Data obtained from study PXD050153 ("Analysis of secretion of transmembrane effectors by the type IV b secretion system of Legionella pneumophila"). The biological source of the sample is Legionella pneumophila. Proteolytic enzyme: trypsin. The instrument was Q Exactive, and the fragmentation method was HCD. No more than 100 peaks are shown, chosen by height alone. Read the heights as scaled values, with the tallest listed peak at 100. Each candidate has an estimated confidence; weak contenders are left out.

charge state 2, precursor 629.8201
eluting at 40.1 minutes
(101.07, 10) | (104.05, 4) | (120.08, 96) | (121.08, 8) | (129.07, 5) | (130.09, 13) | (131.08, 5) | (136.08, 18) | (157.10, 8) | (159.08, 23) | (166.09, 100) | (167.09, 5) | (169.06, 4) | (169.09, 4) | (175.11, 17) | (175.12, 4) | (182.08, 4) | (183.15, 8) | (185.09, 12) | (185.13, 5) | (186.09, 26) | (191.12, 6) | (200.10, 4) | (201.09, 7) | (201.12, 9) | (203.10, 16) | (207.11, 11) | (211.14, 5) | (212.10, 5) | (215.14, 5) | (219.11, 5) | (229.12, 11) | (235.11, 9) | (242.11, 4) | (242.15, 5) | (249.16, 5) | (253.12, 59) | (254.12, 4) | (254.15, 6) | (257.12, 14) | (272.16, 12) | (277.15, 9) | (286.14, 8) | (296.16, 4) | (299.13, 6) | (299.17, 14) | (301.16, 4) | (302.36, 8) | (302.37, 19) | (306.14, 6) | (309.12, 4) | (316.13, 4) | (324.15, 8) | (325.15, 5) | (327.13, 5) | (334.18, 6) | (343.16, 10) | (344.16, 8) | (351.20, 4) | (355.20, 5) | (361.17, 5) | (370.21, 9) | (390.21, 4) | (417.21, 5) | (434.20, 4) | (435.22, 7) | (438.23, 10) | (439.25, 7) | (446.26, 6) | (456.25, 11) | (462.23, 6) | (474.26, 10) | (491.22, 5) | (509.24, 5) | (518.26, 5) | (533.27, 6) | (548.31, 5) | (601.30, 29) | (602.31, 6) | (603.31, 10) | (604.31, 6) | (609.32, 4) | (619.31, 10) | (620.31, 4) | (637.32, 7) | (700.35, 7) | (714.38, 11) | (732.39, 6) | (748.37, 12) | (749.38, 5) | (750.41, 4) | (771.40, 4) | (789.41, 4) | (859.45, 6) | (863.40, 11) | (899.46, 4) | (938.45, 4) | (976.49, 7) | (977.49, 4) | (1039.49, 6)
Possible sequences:
- TTTGLYLGQASF	99%
Mods: none | Theoretical neutral mass: 1257.6241 Da | Error: +1.2 ppm | Intensity explained: 63% | Cleavages seen: 8 of 11 | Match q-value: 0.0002 | Termini: one end was not made by the enzyme
Fragment assignments:
| m/z | ion |
|---|---|
| 101.07 | immonium Q |
| 120.08 | immonium F |
| 121.08 | immonium F isotope |
| 131.08 | int TG-CO |
| 136.08 | immonium Y |
| 159.08 | int TG |
| 166.09 | y1 |
| 167.09 | y1 isotope |
| 175.11 | a2 |
| 185.09 | b2-H2O |
| 186.09 | int GQ |
| 200.10 | int QA |
| 203.10 | b2 |
| 235.11 | y2-H2O |
| 249.16 | int LY-CO |
| 253.12 | y2 |
| 254.12 | y2 isotope |
| 254.15 | int TGL-H2O |
| 257.12 | int GQA |
| 272.16 | int TGL |
| 277.15 | int LY |
| 286.14 | b3-H2O |
| 299.17 | int LGQ |
| 306.14 | y3-H2O |
| 324.15 | y3 |
| 334.18 | int GLY |
| 343.16 | b4-H2O |
| 344.16 | int GQAS |
| 361.17 | b4 |
| 370.21 | int LGQA |
| 434.20 | y4-H2O |
| 435.22 | int TGLY |
| 446.26 | a5 |
| 456.25 | b5-H2O |
| 462.23 | int YLGQ |
| 474.26 | b5 |
| 491.22 | y5-H2O |
| 509.24 | y5 |
| 609.32 | a6 |
| 619.31 | b6-H2O |
| 620.31 | b6-H2O isotope |
| 637.32 | b6 |
| 732.39 | b7-H2O |
| 750.41 | b7 |
| 789.41 | b8-H2O |